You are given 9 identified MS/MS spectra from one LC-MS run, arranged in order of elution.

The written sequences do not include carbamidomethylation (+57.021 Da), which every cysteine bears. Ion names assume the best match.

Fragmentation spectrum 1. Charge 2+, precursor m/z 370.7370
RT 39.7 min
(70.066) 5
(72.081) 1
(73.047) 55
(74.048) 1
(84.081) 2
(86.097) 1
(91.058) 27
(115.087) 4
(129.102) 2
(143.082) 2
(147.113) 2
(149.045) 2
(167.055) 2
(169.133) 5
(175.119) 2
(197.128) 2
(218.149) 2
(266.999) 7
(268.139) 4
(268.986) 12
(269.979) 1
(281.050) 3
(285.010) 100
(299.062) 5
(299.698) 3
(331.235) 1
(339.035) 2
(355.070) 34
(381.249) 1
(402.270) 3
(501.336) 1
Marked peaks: 70.066 = Imm-P | 72.081 = Imm-V | 84.081 = Imm-K-NH3 | 86.097 = Imm-L/I | 115.087 = a2 | 129.102 = y1-H2O | 143.082 = b2 | 147.113 = y1 | 218.149 = y2 | 299.698 = y6^2 | 331.235 = y3 | 402.270 = y4 | 501.336 = y5
Matches:
* AAPVALAK (probable)
Formula: C34H61N9O9; Error: +0.3 ppm; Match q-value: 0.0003; Source protein: Non-heme iron-containing ferritin (SPD_1402, A0A0H2ZMB7)

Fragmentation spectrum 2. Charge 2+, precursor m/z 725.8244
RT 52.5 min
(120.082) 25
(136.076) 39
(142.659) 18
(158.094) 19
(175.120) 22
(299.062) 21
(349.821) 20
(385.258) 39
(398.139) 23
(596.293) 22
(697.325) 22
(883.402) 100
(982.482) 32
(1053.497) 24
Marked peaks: 136.076 = Imm-Y | 158.094 = y1-NH3 | 175.120 = y1 | 398.139 = b3 | 697.325 = y6 | 883.402 = y7 | 982.482 = y8 | 1053.497 = y9
Matches:
* YSM(+15.99)AVWTGYSNR (probable)
Formula: C64H91N17O20S; Error: -0.3 ppm; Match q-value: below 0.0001; Source protein: Penicillin-binding protein 1A (ponA, Q04707)

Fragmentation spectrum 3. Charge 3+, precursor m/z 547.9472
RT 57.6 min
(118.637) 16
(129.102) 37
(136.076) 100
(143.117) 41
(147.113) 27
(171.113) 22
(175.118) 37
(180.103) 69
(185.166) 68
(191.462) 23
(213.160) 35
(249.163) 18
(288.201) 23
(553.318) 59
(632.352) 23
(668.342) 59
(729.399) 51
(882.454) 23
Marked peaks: 175.118 = y1 | 185.166 = a2 | 213.160 = b2 | 288.201 = y2 | 553.318 = y5 | 668.342 = y6
Matches:
* LVLM(+15.99)TDADVDGAHIR (probable)
Formula: C69H116N20O24S; Error: +0.3 ppm; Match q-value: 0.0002; Source protein: DNA gyrase subunit B (gyrB, P0A4L9)

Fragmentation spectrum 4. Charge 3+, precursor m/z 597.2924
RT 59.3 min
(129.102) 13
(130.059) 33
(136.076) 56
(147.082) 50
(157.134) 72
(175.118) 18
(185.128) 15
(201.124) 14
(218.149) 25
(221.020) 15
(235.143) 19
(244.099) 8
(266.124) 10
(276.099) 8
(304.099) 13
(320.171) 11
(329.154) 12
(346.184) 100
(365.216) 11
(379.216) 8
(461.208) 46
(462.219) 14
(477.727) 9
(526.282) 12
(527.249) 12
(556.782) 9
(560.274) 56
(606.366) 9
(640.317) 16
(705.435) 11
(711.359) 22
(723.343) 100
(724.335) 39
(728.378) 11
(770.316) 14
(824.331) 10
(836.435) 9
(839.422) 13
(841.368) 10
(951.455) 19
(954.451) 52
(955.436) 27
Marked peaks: 136.076 = Imm-Y | 157.134 = a2 | 175.118 = y1 | 185.128 = b2 | 266.124 = int. AGH | 329.154 = y3-NH3 | 346.184 = y3 | 379.216 = b4 | 461.208 = y4 | 477.727 = b9^2 | 526.282 = b5 | 560.274 = y5 | 640.317 = b6 | 711.359 = b7 | 723.343 = y6 | 836.435 = y7 | 839.422 = b8 | 951.455 = y8 | 954.451 = b9
Matches:
* IAGHFNAQDIYVDGNR (confident)
Formula: C78H116N24O25; Error: +0.6 ppm; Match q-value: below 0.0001; Source protein: Ribonuclease J (rnj, A0A0H2ZMS9)

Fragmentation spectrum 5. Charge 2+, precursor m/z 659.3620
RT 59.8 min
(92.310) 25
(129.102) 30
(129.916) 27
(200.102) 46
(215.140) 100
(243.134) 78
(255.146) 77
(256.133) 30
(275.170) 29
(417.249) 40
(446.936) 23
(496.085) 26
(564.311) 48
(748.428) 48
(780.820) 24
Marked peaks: 129.102 = y1-H2O | 200.102 = int. AQ | 215.140 = a2 | 243.134 = b2 | 275.170 = y2 | 417.249 = y4 | 564.311 = y5 | 748.428 = y7
Matches:
* LEAQQALFAAQK (probable)
Formula: C59H96N16O18; Error: +0.5 ppm; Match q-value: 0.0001; Source protein: Membrane protein insertase YidC 1 (yidC1, Q97NP5)

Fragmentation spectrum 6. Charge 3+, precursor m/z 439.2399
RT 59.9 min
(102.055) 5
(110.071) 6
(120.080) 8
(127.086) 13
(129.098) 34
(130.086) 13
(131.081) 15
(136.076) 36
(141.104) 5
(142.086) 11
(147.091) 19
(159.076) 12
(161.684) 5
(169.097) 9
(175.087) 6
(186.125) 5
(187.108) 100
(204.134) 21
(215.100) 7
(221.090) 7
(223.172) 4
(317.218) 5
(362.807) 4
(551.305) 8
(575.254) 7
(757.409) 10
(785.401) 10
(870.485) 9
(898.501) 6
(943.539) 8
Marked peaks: 102.055 = Imm-E | 130.086 = y1-NH3 | 186.125 = y2-H2O | 187.108 = a2 | 204.134 = y2 | 215.100 = b2 | 317.218 = y3 | 551.305 = y10^2 | 943.539 = y8
Matches:
* DVSAEMRPIIGK (probable)
Formula: C56H98N16O18S; Error: +1.0 ppm; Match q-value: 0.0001; Source protein: Phenylalanine--tRNA ligase alpha subunit (pheS, Q04LU1)

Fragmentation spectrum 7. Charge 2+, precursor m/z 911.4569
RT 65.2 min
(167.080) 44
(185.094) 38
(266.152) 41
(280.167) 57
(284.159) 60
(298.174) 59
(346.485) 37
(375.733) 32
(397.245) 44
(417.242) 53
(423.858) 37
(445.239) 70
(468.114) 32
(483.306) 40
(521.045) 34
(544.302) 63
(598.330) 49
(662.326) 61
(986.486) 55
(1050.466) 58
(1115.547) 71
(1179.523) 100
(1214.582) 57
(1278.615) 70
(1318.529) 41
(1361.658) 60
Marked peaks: 266.152 = b3-H2O | 284.159 = b3 | 298.174 = int. PSL | 397.245 = b4 | 445.239 = int. PSLF | 544.302 = b5 | 598.330 = y5-CH4SO | 662.326 = y5 | 986.486 = y9-CH4SO | 1179.523 = y10 | 1278.615 = y11 | 1361.658 = y12-CH4SO
Matches:
* VPSLFVESSVDDRPM(+15.99)K (probable)
Formula: C79H128N20O27S; Error: +0.8 ppm; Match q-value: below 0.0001; Source protein: Manganese ABC transporter substrate-binding lipoprotein PsaA (psaA, P0A4G2)

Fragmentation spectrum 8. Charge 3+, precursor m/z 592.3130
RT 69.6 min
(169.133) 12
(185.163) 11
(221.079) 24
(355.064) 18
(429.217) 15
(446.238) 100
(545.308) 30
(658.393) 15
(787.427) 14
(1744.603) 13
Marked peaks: 429.217 = y4-NH3 | 446.238 = y4 | 545.308 = y5 | 658.393 = y6 | 787.427 = y7
Matches:
* M(+15.99)LDKIELEEIVPSSR (probable)
Formula: C76H131N19O27S; Error: -0.6 ppm; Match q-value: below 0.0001; Source protein: ABC transporter, ATP-binding protein (SPD_2057, A0A0H2ZME2)

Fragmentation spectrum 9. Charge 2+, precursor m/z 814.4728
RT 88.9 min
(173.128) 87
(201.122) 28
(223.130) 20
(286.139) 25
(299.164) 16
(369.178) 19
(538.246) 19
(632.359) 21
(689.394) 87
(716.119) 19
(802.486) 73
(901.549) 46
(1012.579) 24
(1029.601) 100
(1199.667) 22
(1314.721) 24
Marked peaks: 173.128 = a2 | 201.122 = b2 | 286.139 = int. LDG | 689.394 = y7 | 802.486 = y8 | 901.549 = y9 | 1012.579 = y10-NH3 | 1029.601 = y10 | 1314.721 = y13
Matches:
* TVLDGIQVIGSLVGTR (probable)
Formula: C71H126N20O23; Error: +0.4 ppm; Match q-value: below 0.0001; Source protein: Alcohol dehydrogenase (SPD_0265, A0A0H2ZPZ1)

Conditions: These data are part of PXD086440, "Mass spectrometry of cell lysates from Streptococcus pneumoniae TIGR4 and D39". The study covers Streptococcus pneumoniae TIGR4 and Streptococcus pneumoniae D39. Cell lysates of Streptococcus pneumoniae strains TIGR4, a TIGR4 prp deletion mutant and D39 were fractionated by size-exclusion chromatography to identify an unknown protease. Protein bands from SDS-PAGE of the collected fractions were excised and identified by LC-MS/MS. Peptides were produced with trypsin as the protease. MS/MS acquired on Q Exactive HF.